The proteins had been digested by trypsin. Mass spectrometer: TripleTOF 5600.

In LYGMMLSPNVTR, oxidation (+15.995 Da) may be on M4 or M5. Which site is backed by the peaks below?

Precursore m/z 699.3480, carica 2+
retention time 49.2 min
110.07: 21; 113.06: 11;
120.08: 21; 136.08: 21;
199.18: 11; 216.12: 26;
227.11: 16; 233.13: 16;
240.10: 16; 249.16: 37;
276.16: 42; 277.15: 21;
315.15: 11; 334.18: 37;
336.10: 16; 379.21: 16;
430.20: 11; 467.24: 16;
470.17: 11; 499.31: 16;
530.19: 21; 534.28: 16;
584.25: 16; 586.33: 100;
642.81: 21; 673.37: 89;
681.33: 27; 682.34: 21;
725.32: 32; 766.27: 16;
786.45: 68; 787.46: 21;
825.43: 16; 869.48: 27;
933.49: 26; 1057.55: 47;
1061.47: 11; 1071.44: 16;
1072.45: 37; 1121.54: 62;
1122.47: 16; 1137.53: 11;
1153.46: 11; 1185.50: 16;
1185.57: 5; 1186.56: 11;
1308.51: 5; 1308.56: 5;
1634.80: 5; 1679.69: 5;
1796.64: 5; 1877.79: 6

The site turns out to be M5: LYGMM(ox)LSPNVTR. y8^2 at 467.24 and y8 at 933.49 will fit M5 but will not fit M4.

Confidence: almost certain
Peak assignments: 136.08 immonium Y | 249.16 a2 | 276.16 y2 | 277.15 b2 | 334.18 b3 | 467.24 y8^2 | 586.33 y5 | 642.81 y11^2 | 673.37 y6 | 725.32 b6 | 786.45 y7 | 869.48 y8-64 | 933.49 y8 | 1057.55 y10-64 | 1121.54 y10